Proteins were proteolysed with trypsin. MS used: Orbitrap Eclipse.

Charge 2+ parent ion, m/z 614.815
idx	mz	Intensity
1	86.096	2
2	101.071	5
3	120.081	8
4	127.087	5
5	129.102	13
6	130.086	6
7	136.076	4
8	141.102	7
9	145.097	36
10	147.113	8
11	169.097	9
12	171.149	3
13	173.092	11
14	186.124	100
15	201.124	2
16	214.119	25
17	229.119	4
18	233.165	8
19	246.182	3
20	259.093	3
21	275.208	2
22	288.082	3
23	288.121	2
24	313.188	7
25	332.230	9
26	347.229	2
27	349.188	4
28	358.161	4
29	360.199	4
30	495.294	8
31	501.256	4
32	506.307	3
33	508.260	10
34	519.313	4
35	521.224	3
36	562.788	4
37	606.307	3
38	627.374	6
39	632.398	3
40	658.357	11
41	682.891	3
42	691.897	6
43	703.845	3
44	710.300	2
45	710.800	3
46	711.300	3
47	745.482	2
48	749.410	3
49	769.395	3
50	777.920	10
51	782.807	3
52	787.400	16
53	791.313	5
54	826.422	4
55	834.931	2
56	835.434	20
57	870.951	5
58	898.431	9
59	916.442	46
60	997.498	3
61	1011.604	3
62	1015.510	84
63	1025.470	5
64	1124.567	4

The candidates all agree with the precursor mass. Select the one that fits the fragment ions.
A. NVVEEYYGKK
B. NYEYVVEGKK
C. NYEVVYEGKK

Best fit: A
Matches among the b and y ions: 11 for A, 3 for B and 3 for C.

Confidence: secure
Peaks accounted for: y1 at 147.113 | y2 at 275.208 | y3 at 332.230 | y4 at 495.294 | y5 at 658.357 | y6 at 787.400 | y7 at 916.442 | y8 at 1015.510 | y8++ at 508.260 | b2 at 214.119 | b3 at 313.188 | y1-H2O at 129.102 | y1-NH3 at 130.086 | y6-H2O at 769.395 | y7-H2O at 898.431 | y8-H2O at 997.498 | a2 at 186.124 | p-NH3++ at 606.307 | int VE-CO at 201.124 | int VE at 229.119 | int EE at 259.093 | int YGK at 349.188 | int VEE at 358.161 | int VEEY at 521.224 | Imm-Y at 136.076
Looks chimeric with: TADGDEGGKHQLITATVK [z=3] - b2 at 173.092 | y2 at 246.182 | b3 at 288.121 | y3 at 347.229 | y5 at 519.313 | y6 at 632.398 | y7 at 745.482